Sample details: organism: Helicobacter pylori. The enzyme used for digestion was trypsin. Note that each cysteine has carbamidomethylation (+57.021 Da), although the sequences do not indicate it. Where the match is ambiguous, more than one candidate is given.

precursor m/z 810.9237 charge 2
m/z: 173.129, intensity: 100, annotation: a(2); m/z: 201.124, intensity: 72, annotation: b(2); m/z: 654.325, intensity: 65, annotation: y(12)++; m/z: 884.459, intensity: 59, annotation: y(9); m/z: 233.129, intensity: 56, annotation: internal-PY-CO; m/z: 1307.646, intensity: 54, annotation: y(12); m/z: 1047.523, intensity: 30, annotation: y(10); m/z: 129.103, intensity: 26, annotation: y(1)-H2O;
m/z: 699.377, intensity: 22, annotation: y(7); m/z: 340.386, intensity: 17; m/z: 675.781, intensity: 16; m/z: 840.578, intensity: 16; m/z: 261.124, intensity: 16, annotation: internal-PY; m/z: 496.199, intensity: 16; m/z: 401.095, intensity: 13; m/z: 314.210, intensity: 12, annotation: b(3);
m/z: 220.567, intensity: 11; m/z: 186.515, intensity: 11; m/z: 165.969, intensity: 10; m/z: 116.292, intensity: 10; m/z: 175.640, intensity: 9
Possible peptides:
1) SLLPYYANAHSVASK 0.90
PTMs: none | Calculated monoisotopic mass: 1619.8308 Da | Matched intensity: 80% | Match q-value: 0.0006 | Residues the ladder does not order: S1-L2, P4-Y5, A7-N8, A9-K15